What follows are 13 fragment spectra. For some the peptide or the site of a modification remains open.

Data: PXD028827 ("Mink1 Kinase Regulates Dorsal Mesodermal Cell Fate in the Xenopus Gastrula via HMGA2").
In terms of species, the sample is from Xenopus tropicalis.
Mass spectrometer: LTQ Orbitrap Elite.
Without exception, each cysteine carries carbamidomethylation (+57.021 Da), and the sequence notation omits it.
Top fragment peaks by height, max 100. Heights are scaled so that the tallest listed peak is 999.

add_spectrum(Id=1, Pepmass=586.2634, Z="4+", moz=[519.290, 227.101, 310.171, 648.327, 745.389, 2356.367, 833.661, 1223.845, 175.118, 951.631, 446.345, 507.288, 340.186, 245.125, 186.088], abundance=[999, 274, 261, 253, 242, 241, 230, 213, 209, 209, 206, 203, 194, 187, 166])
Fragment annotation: nothing assigned
Best match: unidentified
Precursor neutral mass: 2341.024 Da

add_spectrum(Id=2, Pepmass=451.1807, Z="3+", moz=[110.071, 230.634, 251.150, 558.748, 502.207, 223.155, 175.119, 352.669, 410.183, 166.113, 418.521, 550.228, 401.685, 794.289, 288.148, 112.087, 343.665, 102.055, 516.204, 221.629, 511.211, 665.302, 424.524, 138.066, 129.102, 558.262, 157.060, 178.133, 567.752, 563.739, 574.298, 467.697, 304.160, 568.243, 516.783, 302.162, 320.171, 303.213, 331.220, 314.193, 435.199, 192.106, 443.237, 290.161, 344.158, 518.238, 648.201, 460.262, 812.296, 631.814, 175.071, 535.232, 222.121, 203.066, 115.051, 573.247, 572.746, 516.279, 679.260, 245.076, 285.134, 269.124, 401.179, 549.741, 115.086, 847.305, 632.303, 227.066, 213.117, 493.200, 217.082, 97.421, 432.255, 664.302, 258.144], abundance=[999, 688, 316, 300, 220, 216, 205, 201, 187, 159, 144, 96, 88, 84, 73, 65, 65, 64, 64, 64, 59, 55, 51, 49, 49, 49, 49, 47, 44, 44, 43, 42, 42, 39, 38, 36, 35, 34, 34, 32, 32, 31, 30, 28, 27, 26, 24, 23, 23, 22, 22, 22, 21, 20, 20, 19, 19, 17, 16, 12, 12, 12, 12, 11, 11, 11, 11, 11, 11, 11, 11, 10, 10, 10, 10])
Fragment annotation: {"175.119": "y1 +R", "331.220": "y2 +R", "166.113": "y2++", "460.262": "y3 +E", "230.634": "y3++", "288.148": "y4++ +D", "352.669": "y5++ +E", "410.183": "y6++ +D", "467.697": "y7++ +D", "251.150": "b2 +HL", "648.201": "b5 +S[+79.9663]DD", "314.193": "y2-NH3", "443.237": "y3-NH3", "221.629": "y3-H2O++", "222.121": "y3-NH3++", "558.262": "y4-NH3", "343.665": "y5-H2O++", "344.158": "y5-NH3++", "401.179": "y6-H2O++", "502.207": "y8-H3PO4++", "558.748": "y9-H3PO4++", "320.171": "b3-H3PO4", "435.199": "b4-H3PO4", "550.228": "b5-H3PO4", "794.289": "b7-H3PO4", "223.155": "a2", "418.521": "precursor-H3PO4+++", "217.082": "int DE-CO", "227.066": "int DE-H2O", "245.076": "int DE", "102.055": "imm. E", "110.071": "imm. H", "112.087": "imm. R-NH3"}
Best match: HLS[+79.9663]DDEDERR
Certainty: 0.99
Other possibilities: none
Formula: C49H79N18O25P; Precursor neutral mass: 1350.520 Da; Stretches of unproven order: H1-L2

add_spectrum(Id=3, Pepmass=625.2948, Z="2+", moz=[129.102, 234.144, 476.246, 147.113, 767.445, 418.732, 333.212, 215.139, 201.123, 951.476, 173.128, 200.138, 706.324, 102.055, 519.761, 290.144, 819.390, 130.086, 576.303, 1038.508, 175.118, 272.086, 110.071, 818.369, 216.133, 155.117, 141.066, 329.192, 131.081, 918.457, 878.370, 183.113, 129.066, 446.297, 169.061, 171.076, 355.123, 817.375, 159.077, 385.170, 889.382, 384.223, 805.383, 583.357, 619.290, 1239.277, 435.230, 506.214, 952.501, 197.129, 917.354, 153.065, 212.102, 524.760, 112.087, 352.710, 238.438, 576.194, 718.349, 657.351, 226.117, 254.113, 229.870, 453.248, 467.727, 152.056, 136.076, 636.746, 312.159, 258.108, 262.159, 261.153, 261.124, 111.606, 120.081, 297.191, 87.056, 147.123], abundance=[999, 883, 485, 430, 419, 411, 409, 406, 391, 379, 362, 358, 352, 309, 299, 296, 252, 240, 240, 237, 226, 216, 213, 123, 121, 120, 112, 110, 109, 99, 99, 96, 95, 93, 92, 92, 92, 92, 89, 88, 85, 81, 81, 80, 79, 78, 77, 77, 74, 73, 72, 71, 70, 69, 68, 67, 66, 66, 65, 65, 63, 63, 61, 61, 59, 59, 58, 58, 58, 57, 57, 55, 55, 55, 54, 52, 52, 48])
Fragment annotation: {"147.113": "y1 +K", "234.144": "y2 +S", "333.212": "y3 +V", "446.297": "y4 +I", "583.357": "y5 +H", "767.445": "y7 +PS", "384.223": "y7++", "467.727": "y8++ +S[+79.9663]", "201.123": "b2 +LS", "129.102": "y1-H2O", "130.086": "y1-NH3", "216.133": "y2-H2O", "418.732": "y8-H3PO4++", "951.476": "y9-H3PO4", "476.246": "y9-H3PO4++", "1038.508": "y10-H3PO4", "519.761": "y10-H3PO4++", "183.113": "b2-H2O", "385.170": "b4-H3PO4", "819.390": "b8-H3PO4", "918.457": "b9-H3PO4", "173.128": "a2", "576.303": "precursor-H3PO4++", "435.230": "int PSHI", "110.071": "imm. H"}
Best match: LSDS[+79.9663]PSHIVSK
Certainty: 0.99
Other possibilities: none
Formula: C50H85N14O21P; Protein match: HEAT repeat-containing protein 5B (heatr5b, A1A5F2); Taxon: Xenopus tropicalis; Precursor neutral mass: 1248.575 Da; Stretches of unproven order: L1-S2, P5-S6

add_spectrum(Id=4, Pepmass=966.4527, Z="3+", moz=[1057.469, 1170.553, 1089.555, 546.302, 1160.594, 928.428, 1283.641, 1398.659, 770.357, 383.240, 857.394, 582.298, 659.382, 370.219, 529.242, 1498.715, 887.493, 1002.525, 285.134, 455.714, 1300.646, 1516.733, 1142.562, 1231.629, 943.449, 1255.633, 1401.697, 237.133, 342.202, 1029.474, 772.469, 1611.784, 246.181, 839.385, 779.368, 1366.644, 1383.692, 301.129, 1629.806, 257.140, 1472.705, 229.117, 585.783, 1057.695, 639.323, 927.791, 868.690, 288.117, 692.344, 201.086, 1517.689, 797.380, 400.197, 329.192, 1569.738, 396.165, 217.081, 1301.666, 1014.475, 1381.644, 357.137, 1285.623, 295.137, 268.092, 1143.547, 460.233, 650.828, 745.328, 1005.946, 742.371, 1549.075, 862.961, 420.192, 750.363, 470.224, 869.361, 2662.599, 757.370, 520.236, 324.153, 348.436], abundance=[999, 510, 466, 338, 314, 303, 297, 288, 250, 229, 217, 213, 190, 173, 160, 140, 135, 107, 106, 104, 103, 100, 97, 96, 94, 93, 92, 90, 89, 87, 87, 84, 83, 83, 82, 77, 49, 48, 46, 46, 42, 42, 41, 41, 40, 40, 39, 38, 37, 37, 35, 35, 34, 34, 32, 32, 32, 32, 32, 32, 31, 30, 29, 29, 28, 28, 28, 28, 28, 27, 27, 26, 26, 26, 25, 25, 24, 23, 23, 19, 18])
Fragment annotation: {"246.181": "y2 +VK", "383.240": "y3 +H", "546.302": "y4 +Y", "659.382": "y5 +I", "772.469": "y6 +I", "887.493": "y7 +D", "1002.525": "y8 +D", "1089.555": "y9 +S", "1160.594": "y10 +A", "1231.629": "y11 +A", "370.219": "b3 +RVN", "582.298": "b5 +PD", "639.323": "b6 +G", "770.357": "b7 +M", "857.394": "b8 +S", "928.428": "b9 +A", "1057.469": "b10 +E", "529.242": "b10++", "1170.553": "b11 +I", "585.783": "b11++", "1283.641": "b12 +L", "1398.659": "b13 +D", "750.363": "b14++ +T", "1300.646": "y12-H3PO4", "650.828": "y12-H3PO4++", "1401.697": "y13-H3PO4", "1516.733": "y14-H3PO4", "1629.806": "y15-H3PO4", "839.385": "b8-H2O", "420.192": "b8-H2O++", "455.714": "b9-H2O++", "520.236": "b10-H2O++", "1381.644": "b13-NH3", "742.371": "a7", "1029.474": "a10", "1142.562": "a11", "1255.633": "a12", "201.086": "int AE", "217.081": "int DT", "229.117": "int LD", "237.133": "int HV", "288.117": "int SAE", "301.129": "int YH", "342.202": "int ILD", "400.197": "int YHV", "1143.547": "a11 iso1", "1301.666": "y12-H3PO4 iso1"}
Best match: RVNPDGMSAEILDTS[+79.9663]AASDDIIYHVK
Certainty: 0.60
Other possibilities: RVNPDGMSAEILDT[+79.9663]SAASDDIIYHVK (prob. 0.35)
Protein match: E3 ubiquitin-protein ligase UHRF1 (uhrf1, F6UA42); Taxon: Xenopus tropicalis; Precursor neutral mass: 2896.336 Da

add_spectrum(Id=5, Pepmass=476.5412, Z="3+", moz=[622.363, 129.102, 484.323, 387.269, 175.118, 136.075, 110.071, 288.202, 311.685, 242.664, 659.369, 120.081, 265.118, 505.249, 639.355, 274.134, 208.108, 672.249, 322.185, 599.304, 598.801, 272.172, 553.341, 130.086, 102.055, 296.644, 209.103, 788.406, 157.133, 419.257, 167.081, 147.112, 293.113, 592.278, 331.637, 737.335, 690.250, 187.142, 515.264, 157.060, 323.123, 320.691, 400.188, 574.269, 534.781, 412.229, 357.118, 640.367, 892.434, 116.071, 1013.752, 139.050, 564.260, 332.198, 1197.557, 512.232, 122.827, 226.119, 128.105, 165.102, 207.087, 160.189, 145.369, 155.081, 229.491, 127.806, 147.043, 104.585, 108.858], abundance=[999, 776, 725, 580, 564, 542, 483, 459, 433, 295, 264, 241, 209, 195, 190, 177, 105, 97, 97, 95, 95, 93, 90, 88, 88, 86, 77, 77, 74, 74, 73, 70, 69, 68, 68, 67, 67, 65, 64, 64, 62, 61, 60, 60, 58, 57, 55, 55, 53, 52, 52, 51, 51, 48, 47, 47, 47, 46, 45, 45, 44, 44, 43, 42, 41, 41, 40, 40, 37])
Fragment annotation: {"175.118": "y1 +R", "288.202": "y2 +I", "387.269": "y3 +V", "484.323": "y4 +P", "242.664": "y4++", "322.185": "b3 +LAH", "690.250": "b6 +S[+79.9663]NS", "553.341": "y5-H3PO4", "640.367": "y6-H3PO4", "320.691": "y6-H3PO4++", "505.249": "b5-H3PO4", "293.113": "b5-H2O++", "592.278": "b6-H3PO4", "672.249": "b6-H2O", "296.644": "b6-H3PO4++", "157.133": "a2", "110.071": "imm. H"}
Best match: LAHS[+79.9663]NSSS[+79.9663]PVIR
Certainty: 0.75
Other possibilities: LAHSNS[+79.9663]SS[+79.9663]PVIR (prob. 0.10); LAHS[+79.9663]NSS[+79.9663]SPVIR (prob. 0.10)
Precursor neutral mass: 1426.602 Da

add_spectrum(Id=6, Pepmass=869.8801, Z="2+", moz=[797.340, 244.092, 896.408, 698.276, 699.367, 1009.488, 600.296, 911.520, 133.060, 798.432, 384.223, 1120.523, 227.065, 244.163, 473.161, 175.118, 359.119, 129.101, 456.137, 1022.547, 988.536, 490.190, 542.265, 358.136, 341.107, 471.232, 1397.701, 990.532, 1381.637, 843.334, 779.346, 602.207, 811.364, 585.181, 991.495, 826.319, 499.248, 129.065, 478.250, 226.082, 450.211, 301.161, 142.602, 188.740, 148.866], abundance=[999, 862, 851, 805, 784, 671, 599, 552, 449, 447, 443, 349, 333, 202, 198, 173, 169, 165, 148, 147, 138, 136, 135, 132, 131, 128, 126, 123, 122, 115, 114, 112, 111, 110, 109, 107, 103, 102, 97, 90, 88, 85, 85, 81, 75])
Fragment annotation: {"244.163": "y2 +PK", "698.276": "y6", "797.340": "y7 +V", "896.408": "y8 +V", "1009.488": "y9 +L", "1381.637": "y12 +DEQ", "244.092": "b2 +DQ", "358.136": "b3 +N", "473.161": "b4 +D", "602.207": "b5 +E", "843.334": "b7 +QL", "129.101": "y1-H2O", "384.223": "y4-H3PO4", "499.248": "y5-H3PO4", "600.296": "y6-H3PO4", "699.367": "y7-H3PO4", "779.346": "y7-H2O", "798.432": "y8-H3PO4", "911.520": "y9-H3PO4", "991.495": "y9-H2O", "1120.523": "y10-NH3", "1397.701": "y13-H3PO4", "226.082": "b2-H2O", "227.065": "b2-NH3", "341.107": "b3-NH3", "456.137": "b4-NH3", "585.181": "b5-NH3", "826.319": "b7-NH3", "359.119": "int NDE"}
Best match: DQNDEQLVVTDAS[+79.9663]PK
Certainty: 0.99
Other possibilities: none
Formula: C68H112N19O32P; Precursor neutral mass: 1737.746 Da; Stretches of unproven order: D1-Q2, T10-S13, P14-K15

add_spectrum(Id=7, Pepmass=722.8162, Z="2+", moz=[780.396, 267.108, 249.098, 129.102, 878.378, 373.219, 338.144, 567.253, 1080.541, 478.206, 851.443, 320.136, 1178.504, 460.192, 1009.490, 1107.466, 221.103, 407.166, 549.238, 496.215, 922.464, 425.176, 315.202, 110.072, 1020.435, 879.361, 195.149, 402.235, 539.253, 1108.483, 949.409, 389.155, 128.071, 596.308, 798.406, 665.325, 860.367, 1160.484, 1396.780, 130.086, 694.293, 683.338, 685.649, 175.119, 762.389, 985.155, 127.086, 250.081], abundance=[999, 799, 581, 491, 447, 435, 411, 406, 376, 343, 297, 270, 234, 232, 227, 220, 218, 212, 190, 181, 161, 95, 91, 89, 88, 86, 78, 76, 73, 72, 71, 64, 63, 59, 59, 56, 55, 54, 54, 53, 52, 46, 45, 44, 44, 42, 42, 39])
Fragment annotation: {"175.119": "y1 +R", "373.219": "y3 +PT", "694.293": "y6 +PGS[+79.9663]", "878.378": "y8 +PS", "949.409": "y9 +A", "1020.435": "y10 +A", "1107.466": "y11 +S", "1178.504": "y12 +A", "267.108": "b2 +EH", "338.144": "b3 +A", "425.176": "b4 +S", "496.215": "b5 +A", "567.253": "b6 +A", "596.308": "y6-H3PO4", "683.338": "y7-H3PO4", "780.396": "y8-H3PO4", "860.367": "y8-H2O", "851.443": "y9-H3PO4", "922.464": "y10-H3PO4", "1009.490": "y11-H3PO4", "1080.541": "y12-H3PO4", "249.098": "b2-H2O", "320.136": "b3-H2O", "407.166": "b4-H2O", "478.206": "b5-H2O", "549.238": "b6-H2O", "539.253": "a6", "110.072": "imm. H", "1108.483": "y11 iso1"}
Best match: EHASAAPSPGS[+79.9663]PTR
Certainty: 0.98
Other possibilities: none
Formula: C56H90N19O24P; Precursor neutral mass: 1443.618 Da; Stretches of unproven order: E1-H2, P7-S8, P9-S11, P12-T13

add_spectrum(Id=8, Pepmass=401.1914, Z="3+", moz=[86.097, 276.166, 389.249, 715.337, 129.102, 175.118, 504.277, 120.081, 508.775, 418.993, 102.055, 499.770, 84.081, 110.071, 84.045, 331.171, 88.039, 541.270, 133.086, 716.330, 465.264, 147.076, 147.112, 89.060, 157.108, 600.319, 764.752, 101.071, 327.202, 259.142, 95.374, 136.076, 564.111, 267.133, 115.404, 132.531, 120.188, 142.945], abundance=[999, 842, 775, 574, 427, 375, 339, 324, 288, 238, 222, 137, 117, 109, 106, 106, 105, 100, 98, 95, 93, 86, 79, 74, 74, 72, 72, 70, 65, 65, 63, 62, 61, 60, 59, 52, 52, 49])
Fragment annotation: {"175.118": "y1 +R", "276.166": "y2 +T", "389.249": "y3 +L", "504.277": "y4 +D", "331.171": "b3 +SSR", "157.108": "y1-H2O", "259.142": "y2-NH3", "465.264": "y8-H3PO4++", "508.775": "y9-H3PO4++", "715.337": "b7-H3PO4", "147.076": "a2", "86.097": "imm. L/I", "88.039": "imm. D", "716.330": "b7-H3PO4 iso1"}
Best match: SSRLS[+79.9663]SDLTR
Certainty: 0.60
Other possibilities: SSRLSS[+79.9663]DLTR (prob. 0.35)
Precursor neutral mass: 1200.552 Da

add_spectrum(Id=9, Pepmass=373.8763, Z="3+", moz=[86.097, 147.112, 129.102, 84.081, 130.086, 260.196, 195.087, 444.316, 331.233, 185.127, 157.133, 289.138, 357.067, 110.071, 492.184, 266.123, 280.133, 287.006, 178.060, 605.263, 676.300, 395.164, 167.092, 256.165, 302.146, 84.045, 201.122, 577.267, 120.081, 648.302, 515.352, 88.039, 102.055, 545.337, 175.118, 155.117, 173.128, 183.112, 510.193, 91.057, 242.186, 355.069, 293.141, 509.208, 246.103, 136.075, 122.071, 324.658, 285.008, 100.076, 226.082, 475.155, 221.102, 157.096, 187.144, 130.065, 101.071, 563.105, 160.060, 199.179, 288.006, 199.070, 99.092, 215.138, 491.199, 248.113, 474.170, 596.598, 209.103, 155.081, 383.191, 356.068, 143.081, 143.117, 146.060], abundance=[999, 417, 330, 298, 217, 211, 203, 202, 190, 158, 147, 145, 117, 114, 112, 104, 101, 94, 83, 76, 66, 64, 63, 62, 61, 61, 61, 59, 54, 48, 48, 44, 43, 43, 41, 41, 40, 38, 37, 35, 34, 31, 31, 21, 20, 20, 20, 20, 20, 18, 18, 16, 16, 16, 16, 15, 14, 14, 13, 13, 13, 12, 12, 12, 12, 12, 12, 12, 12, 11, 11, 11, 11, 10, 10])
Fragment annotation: nothing assigned
Best match: no confident match
Precursor neutral mass: 1118.607 Da

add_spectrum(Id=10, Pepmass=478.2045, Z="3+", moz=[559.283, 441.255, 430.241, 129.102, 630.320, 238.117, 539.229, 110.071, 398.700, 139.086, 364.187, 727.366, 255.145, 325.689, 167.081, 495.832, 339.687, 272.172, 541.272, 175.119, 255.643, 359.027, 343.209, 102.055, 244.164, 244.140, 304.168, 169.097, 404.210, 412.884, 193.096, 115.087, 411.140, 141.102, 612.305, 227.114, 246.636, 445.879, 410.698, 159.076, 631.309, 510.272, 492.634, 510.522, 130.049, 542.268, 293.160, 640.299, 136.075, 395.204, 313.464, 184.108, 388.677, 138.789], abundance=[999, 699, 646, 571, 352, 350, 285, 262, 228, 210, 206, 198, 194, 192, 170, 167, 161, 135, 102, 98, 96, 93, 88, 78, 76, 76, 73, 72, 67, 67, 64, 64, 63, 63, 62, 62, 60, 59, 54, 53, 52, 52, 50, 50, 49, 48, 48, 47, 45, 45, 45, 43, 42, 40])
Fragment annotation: {"175.119": "y1 +R", "272.172": "y2 +P", "343.209": "y3 +A", "430.241": "y4 +S", "559.283": "y5 +E", "630.320": "y6 +A", "727.366": "y7 +P", "364.187": "y7++", "244.140": "b2 +SR", "411.140": "b3 +S[+79.9663]", "539.229": "b4 +K", "255.145": "y2-NH3", "541.272": "y5-H2O", "612.305": "y6-H2O", "398.700": "y8-H3PO4++", "227.114": "b2-NH3", "441.255": "b4-H3PO4", "388.677": "b7-H3PO4++", "141.102": "int PA-CO", "159.076": "int SA", "169.097": "int PA", "102.055": "imm. E", "542.268": "y5-H2O iso1"}
Best match: SRS[+79.9663]KS[+79.9663]PAESAPR
Certainty: 0.95
Other possibilities: none
Formula: C51H91N19O25P2; Precursor neutral mass: 1431.592 Da; Stretches of unproven order: S1-R2

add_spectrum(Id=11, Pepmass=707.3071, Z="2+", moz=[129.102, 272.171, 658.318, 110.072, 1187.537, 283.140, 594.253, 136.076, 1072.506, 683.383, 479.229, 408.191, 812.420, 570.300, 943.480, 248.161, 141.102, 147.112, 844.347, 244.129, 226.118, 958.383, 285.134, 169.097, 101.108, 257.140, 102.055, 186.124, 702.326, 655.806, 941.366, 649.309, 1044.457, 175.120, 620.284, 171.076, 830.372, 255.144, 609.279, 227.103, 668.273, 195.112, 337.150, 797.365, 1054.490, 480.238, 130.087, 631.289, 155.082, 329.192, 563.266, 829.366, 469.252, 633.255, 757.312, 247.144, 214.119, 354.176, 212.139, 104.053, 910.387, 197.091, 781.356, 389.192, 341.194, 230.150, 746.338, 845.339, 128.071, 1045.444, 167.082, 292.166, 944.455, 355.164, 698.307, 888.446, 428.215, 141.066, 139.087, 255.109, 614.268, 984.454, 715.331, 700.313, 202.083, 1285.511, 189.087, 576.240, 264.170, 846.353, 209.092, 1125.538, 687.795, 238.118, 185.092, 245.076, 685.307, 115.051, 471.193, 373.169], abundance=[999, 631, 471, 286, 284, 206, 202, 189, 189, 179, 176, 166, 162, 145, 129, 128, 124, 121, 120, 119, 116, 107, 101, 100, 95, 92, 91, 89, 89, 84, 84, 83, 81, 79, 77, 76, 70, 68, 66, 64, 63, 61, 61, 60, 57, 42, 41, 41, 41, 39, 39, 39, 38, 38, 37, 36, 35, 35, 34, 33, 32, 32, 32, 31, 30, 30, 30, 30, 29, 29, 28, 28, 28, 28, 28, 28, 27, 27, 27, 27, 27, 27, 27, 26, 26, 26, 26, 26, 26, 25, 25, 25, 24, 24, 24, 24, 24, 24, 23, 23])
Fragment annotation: {"175.120": "y1 +R", "272.171": "y2 +P", "668.273": "y5 +TQS[+79.9663]", "781.356": "y6 +L", "910.387": "y7 +E", "1285.511": "y10 +DEM", "244.129": "b2 +KD", "373.169": "b3 +E", "633.255": "b5 +ME", "746.338": "b6 +L", "255.144": "y2-NH3", "341.194": "y3-H3PO4", "469.252": "y4-H3PO4", "570.300": "y5-H3PO4", "683.383": "y6-H3PO4", "812.420": "y7-H3PO4", "943.480": "y8-H3PO4", "1072.506": "y9-H3PO4", "1187.537": "y10-H3PO4", "226.118": "b2-H2O", "227.103": "b2-NH3", "355.164": "b3-H2O", "829.366": "b7-H2O", "830.372": "b7-NH3", "479.229": "b8-H2O++", "1044.457": "b9-H3PO4", "101.108": "a1", "658.318": "precursor-H3PO4++", "698.307": "precursor-H2O++", "245.076": "int DE", "102.055": "imm. E", "104.053": "imm. M", "1045.444": "b9-H3PO4 iso1"}
Best match: KDEMELTQS[+79.9663]PR
Certainty: 0.98
Other possibilities: none
Formula: C54H93N16O24PS; Precursor neutral mass: 1412.600 Da; Stretches of unproven order: T7-S9

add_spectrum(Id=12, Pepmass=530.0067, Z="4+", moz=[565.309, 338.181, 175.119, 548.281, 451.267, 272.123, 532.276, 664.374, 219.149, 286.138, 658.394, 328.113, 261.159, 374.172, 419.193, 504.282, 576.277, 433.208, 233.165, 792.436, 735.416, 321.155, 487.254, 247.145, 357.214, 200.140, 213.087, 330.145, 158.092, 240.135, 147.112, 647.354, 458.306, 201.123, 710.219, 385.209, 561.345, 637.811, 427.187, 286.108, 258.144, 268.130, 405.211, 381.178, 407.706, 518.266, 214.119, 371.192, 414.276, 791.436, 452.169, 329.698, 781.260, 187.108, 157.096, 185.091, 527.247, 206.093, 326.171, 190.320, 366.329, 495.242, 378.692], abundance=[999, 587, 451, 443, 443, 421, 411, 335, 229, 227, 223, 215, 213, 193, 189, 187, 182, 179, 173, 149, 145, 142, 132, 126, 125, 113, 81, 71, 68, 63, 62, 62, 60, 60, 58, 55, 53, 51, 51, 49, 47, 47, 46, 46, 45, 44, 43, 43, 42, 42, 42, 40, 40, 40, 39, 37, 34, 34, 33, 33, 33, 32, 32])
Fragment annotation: nothing assigned
Best match: no reliable match
Precursor neutral mass: 2115.998 Da

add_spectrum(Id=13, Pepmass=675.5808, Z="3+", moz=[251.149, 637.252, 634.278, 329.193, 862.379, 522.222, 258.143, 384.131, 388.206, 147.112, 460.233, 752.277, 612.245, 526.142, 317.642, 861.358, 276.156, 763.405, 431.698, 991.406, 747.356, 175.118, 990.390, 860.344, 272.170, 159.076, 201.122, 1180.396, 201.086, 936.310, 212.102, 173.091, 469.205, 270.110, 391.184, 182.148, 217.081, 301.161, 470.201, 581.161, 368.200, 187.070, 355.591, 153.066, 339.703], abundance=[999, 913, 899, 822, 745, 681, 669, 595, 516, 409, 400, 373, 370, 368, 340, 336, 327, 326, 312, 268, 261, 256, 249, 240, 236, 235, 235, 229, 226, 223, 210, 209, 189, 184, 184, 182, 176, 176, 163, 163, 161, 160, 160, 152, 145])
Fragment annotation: {"147.112": "y1 +K", "276.156": "y2 +E", "391.184": "y3 +D", "522.222": "y4 +M", "637.252": "y5 +D", "752.277": "y6 +D", "251.149": "b2 +LH", "388.206": "b3 +H", "634.278": "b5 +MD", "317.642": "b5++", "747.356": "b6 +L", "862.379": "b7 +D", "431.698": "b7++", "258.143": "y2-H2O", "936.310": "y8-H3PO4", "1180.396": "y10-H3PO4", "384.131": "int HMD"}
Best match: LHHMDLDES[+79.9663]DDDMDEK
Certainty: 0.99
Other possibilities: none
Formula: C77H118N21O37PS2; Precursor neutral mass: 2023.721 Da; Stretches of unproven order: L1-H2, M4-D5, E8-D10